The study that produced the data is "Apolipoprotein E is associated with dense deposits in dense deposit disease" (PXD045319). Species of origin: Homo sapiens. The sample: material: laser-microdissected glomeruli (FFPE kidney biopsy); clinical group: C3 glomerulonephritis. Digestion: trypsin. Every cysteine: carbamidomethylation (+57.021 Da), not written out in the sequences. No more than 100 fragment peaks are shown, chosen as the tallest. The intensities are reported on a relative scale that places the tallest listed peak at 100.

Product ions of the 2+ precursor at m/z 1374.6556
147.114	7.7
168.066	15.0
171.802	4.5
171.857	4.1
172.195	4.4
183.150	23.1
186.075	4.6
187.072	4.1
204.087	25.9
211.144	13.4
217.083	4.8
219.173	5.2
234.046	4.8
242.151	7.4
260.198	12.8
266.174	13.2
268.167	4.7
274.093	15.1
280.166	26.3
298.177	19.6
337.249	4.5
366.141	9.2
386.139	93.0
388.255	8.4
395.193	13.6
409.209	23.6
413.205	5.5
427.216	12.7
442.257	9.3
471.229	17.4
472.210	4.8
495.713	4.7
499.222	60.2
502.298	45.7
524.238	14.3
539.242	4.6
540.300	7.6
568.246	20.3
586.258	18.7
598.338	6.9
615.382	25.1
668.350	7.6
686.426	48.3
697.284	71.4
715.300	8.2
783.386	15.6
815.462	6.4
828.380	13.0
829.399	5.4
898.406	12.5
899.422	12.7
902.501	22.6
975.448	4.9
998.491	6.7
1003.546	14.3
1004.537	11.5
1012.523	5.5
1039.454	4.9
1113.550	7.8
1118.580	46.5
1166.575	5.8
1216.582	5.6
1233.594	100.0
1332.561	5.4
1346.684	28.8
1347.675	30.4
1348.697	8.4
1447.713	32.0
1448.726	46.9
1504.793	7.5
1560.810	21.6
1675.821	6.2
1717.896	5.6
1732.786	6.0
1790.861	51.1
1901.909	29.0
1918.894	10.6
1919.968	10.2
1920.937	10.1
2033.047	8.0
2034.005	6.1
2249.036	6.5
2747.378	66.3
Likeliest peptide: unassigned
Precursor neutral mass: 2747.297 Da